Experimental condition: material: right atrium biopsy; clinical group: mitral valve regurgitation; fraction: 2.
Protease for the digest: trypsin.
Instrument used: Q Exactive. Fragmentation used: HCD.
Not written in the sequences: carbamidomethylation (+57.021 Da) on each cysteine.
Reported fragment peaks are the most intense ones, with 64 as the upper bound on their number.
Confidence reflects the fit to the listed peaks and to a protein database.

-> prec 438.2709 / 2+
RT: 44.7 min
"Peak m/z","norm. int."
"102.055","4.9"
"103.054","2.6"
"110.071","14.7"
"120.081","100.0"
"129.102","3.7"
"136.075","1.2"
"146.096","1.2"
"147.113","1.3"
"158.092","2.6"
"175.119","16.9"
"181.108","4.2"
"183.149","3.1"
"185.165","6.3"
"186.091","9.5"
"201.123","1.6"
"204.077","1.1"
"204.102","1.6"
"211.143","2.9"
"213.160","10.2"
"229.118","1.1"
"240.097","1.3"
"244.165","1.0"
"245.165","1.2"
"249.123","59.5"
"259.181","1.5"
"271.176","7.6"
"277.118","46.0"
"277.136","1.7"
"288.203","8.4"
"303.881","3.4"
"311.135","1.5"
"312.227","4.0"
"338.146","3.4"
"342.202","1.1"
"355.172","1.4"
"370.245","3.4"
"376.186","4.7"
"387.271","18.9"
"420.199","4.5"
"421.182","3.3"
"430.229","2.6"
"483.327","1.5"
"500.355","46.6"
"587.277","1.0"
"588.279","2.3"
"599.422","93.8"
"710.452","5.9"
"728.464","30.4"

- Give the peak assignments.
  y_1	175.12
y_2	288.20
y_3	387.27
y_4	500.36
y_5	599.42
y_6	728.46
b_2	277.12
b_3	376.19
y_1-NH3	158.09
y_2-NH3	271.18
y_3-NH3	370.25
y_4-NH3	483.33
y_6-H2O	710.45
a_2	249.12
int(VL-CO)	185.17
int(EV-CO)	201.12
int(VL)	213.16
int(EV)	229.12
int(VLV)	312.23
int(EVL)	342.20
E immonium	102.06
F immonium	120.08

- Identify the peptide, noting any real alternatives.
  * FEVLVIR (firm)

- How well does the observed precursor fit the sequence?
  We calculate m/z 438.2711, so the error is -0.4 ppm.

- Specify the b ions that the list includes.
  b2 and b3.

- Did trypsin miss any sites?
  It has none.

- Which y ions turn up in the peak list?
  y1, y2, y3, y4, y5 and y6.